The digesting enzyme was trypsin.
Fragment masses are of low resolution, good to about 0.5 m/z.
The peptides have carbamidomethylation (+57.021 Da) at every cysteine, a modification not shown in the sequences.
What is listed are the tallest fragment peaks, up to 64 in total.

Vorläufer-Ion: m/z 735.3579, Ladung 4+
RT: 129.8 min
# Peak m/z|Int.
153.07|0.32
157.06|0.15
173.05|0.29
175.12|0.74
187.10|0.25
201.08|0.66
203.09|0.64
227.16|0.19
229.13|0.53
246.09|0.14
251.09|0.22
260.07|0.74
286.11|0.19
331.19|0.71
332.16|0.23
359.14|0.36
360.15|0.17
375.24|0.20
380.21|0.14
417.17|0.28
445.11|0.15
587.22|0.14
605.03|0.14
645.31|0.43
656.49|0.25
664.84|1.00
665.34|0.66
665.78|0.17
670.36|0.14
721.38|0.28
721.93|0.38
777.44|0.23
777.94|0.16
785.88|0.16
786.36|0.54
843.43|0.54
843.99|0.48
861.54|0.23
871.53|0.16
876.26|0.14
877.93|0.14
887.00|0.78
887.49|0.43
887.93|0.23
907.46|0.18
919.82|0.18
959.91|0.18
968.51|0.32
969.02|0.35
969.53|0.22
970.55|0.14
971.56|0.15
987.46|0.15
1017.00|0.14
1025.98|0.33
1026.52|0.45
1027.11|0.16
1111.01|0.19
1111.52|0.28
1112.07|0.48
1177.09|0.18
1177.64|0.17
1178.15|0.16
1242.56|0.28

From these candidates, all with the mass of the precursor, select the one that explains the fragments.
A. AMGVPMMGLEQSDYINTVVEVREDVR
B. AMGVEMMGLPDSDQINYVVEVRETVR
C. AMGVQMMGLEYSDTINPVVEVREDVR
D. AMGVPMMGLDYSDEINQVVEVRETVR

The answer is D. Matches among the b and y ions: 11 for A, 11 for B, 6 for C and 21 for D.

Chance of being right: 99%
Marked peaks:
m/z 175.12: y(1)
m/z 375.24: y(3)
m/z 380.21: y(6)²⁺
m/z 987.46: y(8)
m/z 664.84: y(11)²⁺
m/z 721.38: y(12)²⁺
m/z 786.36: y(13)²⁺
m/z 843.43: y(14)²⁺
m/z 887.00: y(15)²⁺
m/z 968.51: y(16)²⁺
m/z 1111.52: y(19)²⁺
m/z 1242.56: y(21)²⁺
m/z 203.09: b(2)
m/z 260.07: b(3)
m/z 359.14: b(4)
m/z 587.22: b(6)
m/z 157.06: y(1)-H2O
m/z 1017.00: b(19)-H2O²⁺ or y(17)-H2O²⁺
m/z 1025.98: y(17)²⁺ or b(19)²⁺